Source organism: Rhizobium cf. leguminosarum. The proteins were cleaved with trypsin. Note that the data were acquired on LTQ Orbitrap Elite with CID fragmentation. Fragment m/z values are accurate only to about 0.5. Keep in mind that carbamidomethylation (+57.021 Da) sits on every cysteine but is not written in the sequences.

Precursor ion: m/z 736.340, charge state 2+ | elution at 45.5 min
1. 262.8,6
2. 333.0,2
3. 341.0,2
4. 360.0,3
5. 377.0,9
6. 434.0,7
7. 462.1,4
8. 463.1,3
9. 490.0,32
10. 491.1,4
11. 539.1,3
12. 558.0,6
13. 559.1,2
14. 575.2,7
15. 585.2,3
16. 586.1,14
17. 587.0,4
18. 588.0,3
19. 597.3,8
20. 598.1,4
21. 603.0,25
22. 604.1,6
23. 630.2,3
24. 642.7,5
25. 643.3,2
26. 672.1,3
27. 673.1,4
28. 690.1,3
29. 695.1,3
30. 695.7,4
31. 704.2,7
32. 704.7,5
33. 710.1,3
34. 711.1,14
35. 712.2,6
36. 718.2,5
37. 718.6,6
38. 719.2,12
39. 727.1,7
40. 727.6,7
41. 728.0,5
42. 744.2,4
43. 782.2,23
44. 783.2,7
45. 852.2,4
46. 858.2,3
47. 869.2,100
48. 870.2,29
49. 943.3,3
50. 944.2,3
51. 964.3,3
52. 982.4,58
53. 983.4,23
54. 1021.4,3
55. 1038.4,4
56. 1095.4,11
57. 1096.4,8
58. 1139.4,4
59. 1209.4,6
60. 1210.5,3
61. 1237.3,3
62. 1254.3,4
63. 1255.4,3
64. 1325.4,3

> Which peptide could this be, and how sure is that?
M[Oxidation]DNLLSANYTDAK 99%

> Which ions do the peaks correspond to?
262.8 b2
333.0 y3
360.0 b3-NH3
377.0 b3
434.0 y4
462.1 a4
490.0 b4
491.1 b4 M+1
575.2 a5
585.2 b5-H2O
586.1 b5-NH3
587.0 b5-NH3 M+1
597.3 y5
598.1 y5 M+1
603.0 b5
604.1 b5 M+1
672.1 b6-H2O
673.1 b6-NH3
690.1 b6
711.1 y6
712.2 y6 M+1
727.1 prec-H2O²⁺
744.2 b7-NH3
782.2 y7
783.2 y7 M+1
852.2 y8-NH3
858.2 b8-NH3
869.2 y8
870.2 y8 M+1
964.3 y9-H2O
982.4 y9
983.4 y9 M+1
1038.4 b9
1095.4 y10
1096.4 y10 M+1
1139.4 b10
1209.4 y11
1210.5 y11 M+1
1237.3 b11-NH3
1254.3 b11
1255.4 b11 M+1
1325.4 b12

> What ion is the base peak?
The ion y8 gives the peak at m/z 869.2; it corresponds to the last 8 residues (SANYTDAK), charge 1+.

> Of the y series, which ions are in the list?
y3, y4, y5, y6, y7, y8, y9, y10 and y11.